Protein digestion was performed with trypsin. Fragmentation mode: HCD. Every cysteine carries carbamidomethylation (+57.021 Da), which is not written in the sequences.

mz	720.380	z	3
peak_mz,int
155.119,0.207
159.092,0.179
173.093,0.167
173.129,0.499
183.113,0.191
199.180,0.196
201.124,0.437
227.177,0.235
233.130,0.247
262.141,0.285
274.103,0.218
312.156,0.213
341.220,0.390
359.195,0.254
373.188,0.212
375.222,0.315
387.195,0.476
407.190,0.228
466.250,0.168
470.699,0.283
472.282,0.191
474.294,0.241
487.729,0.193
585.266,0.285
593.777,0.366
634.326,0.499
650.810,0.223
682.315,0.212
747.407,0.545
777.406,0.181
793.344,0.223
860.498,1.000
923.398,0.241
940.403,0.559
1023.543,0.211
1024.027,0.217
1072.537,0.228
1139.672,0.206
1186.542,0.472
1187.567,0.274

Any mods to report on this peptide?
None.

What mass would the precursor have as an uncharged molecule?
A neutral mass of 2158.118 Da follows from (m/z − 1.00728) × 3.

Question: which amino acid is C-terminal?
That is lysine (K).

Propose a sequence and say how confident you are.
* ISENTHLYNNILLCVIDK, probability 0.99

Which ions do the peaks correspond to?
mz,ion
173.129,a2
183.113,b2-H2O
199.180,internal IL-CO
201.124,b2
227.177,internal IL
262.141,y2
312.156,b3-H2O
341.220,internal NIL
373.188,internal LCV
375.222,y3
474.294,y4
585.266,b10-NH3(2+)
593.777,b10(2+)
634.326,y5
682.315,b6
747.407,y6
860.498,y7
1186.542,b10

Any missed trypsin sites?
None present.

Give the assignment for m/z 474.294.
Peak at m/z 474.294, assigned y4: the last 4 residues (VIDK), charge 1+.

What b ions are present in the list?
b2, b6 and b10.

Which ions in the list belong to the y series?
y2, y3, y4, y5, y6 and y7.